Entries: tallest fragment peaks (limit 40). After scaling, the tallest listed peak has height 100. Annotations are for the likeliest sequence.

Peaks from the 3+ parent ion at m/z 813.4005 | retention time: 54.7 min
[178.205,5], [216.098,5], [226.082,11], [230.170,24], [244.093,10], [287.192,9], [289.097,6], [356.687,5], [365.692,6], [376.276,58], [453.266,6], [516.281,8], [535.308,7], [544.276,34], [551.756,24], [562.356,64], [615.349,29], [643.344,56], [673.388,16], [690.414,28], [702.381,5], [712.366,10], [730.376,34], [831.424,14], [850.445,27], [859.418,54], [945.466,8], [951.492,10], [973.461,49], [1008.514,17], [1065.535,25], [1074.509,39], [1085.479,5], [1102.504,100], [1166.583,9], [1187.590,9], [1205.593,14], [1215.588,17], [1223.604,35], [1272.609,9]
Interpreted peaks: 376.276 y1 +K[+229.1629], 562.356 y2 +W, 690.414 y3 +Q, 850.445 y4 +C[+57.0215], 951.492 y5 +T, 1008.514 y6 +G, 1065.535 y7 +G, 1166.583 y8 +T, 1223.604 y9 +G, 287.192 b1 +[+229.1629]-G, 544.276 b3 +PC[+57.0215], 643.344 b4 +V, 730.376 b5 +S, 859.418 b6 +E, 973.461 b7 +N, 1102.504 b8 +E, 1215.588 b9 +I, 1272.609 b10 +G, 673.388 y3-17, 1205.593 y9-18, 712.366 b5-18, 1085.479 b8-17, 516.281 a3, 615.349 a4, 702.381 a5, 831.424 a6, 945.466 a7, 1074.509 a8, 1187.590 a9, 216.098 GTG internal, 226.082 EN-18 internal, 244.093 EN internal, 289.097 C[+57.0215]Q internal, 230.170 cleaved tag
Candidates, best first:
  [+229.1629]-GPC[+57.0215]VSENEIGTGGTC[+57.0215]QWK[+229.1629] | firm
Chemical formula: C97[13C]8H166N26[15N]2O34S2
Cleavages seen: 16 of 17
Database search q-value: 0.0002
Protein: Protein transport protein Sec23A (Sec23a, Q01405)
Residues: 430-447
Organism: Mus musculus
Order taken from the database: P2-C3

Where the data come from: Sample species: Mus musculus. Experimental condition: run type: fraction series; material: liver; genotype: Hlcs floxed; time: 24 h fasted; tmt mix: eGFP-injected control and iCre-injected Hlcs liver knockout; fraction: 13. Protease used: trypsin. Instrument and fragmentation method: Orbitrap Fusion Lumos, HCD.